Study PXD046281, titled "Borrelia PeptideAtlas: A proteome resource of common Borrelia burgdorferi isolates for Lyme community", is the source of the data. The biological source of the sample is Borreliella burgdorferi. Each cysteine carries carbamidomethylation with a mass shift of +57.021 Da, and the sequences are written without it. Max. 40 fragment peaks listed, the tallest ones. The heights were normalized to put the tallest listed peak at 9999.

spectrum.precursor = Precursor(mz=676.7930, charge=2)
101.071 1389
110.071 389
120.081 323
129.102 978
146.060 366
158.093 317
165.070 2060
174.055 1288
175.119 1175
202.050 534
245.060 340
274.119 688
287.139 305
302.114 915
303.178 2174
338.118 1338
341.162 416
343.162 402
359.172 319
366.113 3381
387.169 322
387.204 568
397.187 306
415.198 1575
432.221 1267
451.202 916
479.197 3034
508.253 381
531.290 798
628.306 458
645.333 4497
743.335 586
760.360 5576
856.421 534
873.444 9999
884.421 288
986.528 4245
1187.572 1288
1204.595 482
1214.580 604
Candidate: (ac)-S(ph)RNLPSASNQ(deam)R - 0.45; else (ac)-S(ph)RNLPSASN(deam)QR - 0.40
The peaks do not settle the modification site.
Neutral mass: 1351.571 Da
Labelled peaks, assuming the first: 158.09 [y1-NH3]; 175.12 [y1]; 287.14 [y2-NH3]; 338.12 [a2]; 343.16 [internal PSAS]; 366.11 [b2]; 743.34 [y7-NH3]; 760.36 [y7]; 856.42 [y8-NH3]; 873.44 [y8]